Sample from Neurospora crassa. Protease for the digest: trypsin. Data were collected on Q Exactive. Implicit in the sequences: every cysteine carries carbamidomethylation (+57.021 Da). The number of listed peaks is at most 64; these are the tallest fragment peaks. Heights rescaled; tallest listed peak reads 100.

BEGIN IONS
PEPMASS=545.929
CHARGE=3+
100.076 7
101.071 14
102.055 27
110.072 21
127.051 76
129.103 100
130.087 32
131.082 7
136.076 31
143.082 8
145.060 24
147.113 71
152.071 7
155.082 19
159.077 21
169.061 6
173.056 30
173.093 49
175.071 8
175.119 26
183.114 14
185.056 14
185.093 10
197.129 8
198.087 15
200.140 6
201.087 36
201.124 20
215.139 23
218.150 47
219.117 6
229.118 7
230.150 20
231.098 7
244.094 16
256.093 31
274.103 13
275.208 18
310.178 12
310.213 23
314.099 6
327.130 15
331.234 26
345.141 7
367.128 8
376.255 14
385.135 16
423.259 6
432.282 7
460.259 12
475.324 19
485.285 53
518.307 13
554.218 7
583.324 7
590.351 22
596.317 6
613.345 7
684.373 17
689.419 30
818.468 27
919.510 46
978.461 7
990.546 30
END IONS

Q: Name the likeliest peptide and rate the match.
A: GDAEDSAATEVDVTKK
Conf.: almost certain, 99%

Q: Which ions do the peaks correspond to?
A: 102.06 [immonium E] | 129.10 [y1-H2O] | 130.09 [y1-NH3] | 145.06 [a2] | 147.11 [y1] | 173.06 [b2] | 244.09 [b3] | 256.09 [internal-DSA-H2O] | 274.10 [internal-DSA] | 275.21 [y2] | 345.14 [internal-DSAA] | 376.26 [y3] | 460.26 [y8²⁺] | 475.32 [y4] | 590.35 [y5] | 689.42 [y6] | 818.47 [y7] | 919.51 [y8] | 990.55 [y9]